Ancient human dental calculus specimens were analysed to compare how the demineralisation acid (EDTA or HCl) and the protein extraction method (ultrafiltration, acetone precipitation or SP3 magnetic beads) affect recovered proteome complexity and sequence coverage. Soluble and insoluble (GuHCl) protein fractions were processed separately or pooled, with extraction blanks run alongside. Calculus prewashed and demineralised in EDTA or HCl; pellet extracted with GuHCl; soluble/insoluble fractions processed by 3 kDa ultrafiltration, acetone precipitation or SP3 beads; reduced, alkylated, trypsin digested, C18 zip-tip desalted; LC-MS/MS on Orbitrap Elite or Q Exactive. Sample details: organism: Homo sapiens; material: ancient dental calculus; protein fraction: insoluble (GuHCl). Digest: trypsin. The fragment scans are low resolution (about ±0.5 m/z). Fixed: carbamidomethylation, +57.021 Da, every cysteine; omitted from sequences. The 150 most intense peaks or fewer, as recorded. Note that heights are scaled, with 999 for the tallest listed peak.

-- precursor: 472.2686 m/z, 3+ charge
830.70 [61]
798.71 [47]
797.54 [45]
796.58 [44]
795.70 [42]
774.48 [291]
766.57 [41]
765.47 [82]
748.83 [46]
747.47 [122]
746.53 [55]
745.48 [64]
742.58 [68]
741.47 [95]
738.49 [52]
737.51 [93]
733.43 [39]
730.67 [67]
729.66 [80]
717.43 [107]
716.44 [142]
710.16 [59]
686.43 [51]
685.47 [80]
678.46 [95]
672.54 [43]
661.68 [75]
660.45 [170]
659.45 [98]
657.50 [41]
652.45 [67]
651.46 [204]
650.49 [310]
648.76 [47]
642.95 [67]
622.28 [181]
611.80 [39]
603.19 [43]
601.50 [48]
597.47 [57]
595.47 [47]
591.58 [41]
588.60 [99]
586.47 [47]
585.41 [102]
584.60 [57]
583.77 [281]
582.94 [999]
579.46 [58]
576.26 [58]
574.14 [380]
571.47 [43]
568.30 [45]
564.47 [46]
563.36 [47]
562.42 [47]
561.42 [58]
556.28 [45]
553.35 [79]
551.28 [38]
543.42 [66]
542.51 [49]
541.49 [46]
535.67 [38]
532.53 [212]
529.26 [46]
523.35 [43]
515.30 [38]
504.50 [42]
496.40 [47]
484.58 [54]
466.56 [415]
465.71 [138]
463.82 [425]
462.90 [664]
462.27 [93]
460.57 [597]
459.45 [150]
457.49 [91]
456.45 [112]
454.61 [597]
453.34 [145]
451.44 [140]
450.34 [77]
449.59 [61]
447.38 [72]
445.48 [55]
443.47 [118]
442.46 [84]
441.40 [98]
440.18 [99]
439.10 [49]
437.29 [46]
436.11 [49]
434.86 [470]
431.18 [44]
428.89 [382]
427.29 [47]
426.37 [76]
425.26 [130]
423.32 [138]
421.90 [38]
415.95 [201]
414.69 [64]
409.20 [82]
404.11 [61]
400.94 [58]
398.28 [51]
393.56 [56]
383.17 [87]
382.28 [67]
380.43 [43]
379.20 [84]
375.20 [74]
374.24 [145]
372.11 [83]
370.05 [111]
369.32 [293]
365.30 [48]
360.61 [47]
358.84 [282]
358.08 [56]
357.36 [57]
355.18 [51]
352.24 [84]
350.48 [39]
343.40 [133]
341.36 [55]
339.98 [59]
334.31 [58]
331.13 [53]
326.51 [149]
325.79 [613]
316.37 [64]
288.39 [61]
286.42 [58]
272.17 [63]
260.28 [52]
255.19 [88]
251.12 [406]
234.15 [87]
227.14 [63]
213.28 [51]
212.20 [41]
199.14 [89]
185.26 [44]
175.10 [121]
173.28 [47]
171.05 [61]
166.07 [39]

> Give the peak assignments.
175.10: y1, 425.26: y3, 553.35: y4, 650.49: y5, 325.79: y5^2, 737.51: y6, 369.32: y6^2, 532.53: y10^2, 582.94: y11^2, 434.86: y12^3, 251.12: b2, 352.24: b3, 409.20: b4, 678.46: b7, 765.47: b8, 466.56: prec-H2O^3, 738.49: y6 isotope, 766.57: b8 isotope

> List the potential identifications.
IHTGLGVSPQHLR
Probability correct: 0.99

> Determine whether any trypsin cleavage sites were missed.
None present.